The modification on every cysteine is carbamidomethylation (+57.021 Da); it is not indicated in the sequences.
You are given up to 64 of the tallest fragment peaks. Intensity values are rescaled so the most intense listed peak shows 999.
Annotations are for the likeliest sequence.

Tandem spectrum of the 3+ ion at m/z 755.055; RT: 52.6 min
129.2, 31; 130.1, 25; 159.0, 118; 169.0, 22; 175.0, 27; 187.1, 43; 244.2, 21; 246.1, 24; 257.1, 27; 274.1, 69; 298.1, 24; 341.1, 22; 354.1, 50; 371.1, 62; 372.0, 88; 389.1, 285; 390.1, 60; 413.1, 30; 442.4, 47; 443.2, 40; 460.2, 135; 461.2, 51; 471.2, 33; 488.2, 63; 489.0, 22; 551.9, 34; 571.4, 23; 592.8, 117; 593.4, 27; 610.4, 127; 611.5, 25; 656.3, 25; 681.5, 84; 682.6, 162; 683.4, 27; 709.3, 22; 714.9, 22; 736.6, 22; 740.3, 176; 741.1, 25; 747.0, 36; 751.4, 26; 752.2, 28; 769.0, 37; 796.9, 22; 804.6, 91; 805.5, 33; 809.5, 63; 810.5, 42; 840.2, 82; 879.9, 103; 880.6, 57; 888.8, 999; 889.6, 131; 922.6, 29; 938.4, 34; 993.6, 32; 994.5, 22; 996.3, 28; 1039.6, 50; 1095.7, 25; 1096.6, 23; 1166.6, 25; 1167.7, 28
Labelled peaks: imm W = 159.0 | y1 = 175.0 | a2 = 246.1 | b3-H2O = 371.1 | b3 = 389.1 | b3 13C = 390.1 | y4 = 442.4 | a4 = 460.2 | b4 = 488.2 | b4 13C = 489.0 | y18+++ = 592.8 | y6 = 610.4 | y6 13C = 611.5 | b6 = 656.3 | y7 = 681.5 | y14++ = 682.6 | y15++ = 740.3 | y16++ = 804.6 | y8 = 809.5 | y8 13C = 810.5 | y17++ = 840.2 | y18-H2O++ or y18-NH3++ = 879.9 | y18++ = 888.8 | y9 = 922.6 | y10 = 993.6 | y10 13C = 994.5
Proposed sequence: WSDVPAEN(deam)GNAQALKAPAPAVR [0.80]; alternatively WSDVPAENGN(deam)AQALKAPAPAVR [0.10]
Too few site-determining ions to place the modification firmly.
Species: Methylorubrum extorquens
Observed mass: 2262.143 Da

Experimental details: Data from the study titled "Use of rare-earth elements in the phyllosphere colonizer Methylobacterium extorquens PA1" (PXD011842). Sample from Methylorubrum extorquens PA1. The sample: strain: PA1; material: bacterial cells; setting: in planta (Arabidopsis thaliana phyllosphere). Digestion enzyme: trypsin. Fragment spectra were generated by HCD and measured on Orbitrap Fusion. Fragment tolerance: 0.5 m/z.